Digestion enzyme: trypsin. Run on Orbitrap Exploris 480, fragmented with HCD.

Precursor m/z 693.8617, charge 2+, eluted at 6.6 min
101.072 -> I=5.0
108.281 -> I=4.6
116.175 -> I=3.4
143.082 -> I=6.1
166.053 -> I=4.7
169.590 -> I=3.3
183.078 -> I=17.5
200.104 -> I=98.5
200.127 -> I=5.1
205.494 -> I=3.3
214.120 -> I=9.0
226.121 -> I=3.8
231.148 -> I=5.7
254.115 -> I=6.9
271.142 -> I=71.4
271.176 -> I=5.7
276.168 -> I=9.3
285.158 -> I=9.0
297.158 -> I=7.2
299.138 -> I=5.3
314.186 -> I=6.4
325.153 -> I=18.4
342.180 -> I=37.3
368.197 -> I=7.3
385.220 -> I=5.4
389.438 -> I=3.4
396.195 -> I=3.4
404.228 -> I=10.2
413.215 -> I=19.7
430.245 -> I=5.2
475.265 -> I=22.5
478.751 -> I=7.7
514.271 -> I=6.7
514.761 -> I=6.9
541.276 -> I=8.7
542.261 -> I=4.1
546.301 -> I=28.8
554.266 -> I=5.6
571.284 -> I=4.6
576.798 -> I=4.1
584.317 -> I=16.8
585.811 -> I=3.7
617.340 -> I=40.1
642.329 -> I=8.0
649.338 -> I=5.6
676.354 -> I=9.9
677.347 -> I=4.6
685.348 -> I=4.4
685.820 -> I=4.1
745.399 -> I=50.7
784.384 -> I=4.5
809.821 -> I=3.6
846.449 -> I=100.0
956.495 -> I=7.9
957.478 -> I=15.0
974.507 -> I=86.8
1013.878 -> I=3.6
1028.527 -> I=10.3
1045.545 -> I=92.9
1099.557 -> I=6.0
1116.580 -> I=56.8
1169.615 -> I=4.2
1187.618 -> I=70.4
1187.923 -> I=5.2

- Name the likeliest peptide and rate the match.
  #1 AQAAAQTQAAAQTR [near certain, 99%]

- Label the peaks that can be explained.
  846.449 = y8 | 200.104 = b2 | 1045.545 = y10 | 974.507 = y9 | 271.142 = b3 | 1187.618 = y12 | 1116.580 = y11 | 745.399 = y7 | 617.340 = y6 | 342.180 = b4 | 546.301 = y5 | 475.265 = y4 | 413.215 = b5 | 325.153 = b4-NH3 | 183.078 = b2-NH3 | 957.478 = y9-NH3 | 1028.527 = y10-NH3 | 404.228 = y3 | 276.168 = y2 | 214.120 = internal AAA | 541.276 = b6 | 642.329 = b7 | 956.495 = y9-H2O | 478.751 = y9-H2O^2+ | 254.115 = b3-NH3 | 514.761 = y10-NH3^2+ | 514.271 = y10-H2O^2+ | 314.186 = a4 | 143.082 = internal AA | 1099.557 = y11-NH3 | 649.338 = y13-H2O^2+ | 385.220 = a5 | 101.072 = imm. Q | 685.348 = precursor-NH3^2+ | 1169.615 = y12-H2O

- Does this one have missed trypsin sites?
  None present.

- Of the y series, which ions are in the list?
  y2, y3, y4, y5, y6, y7, y8, y9, y10, y11 and y12.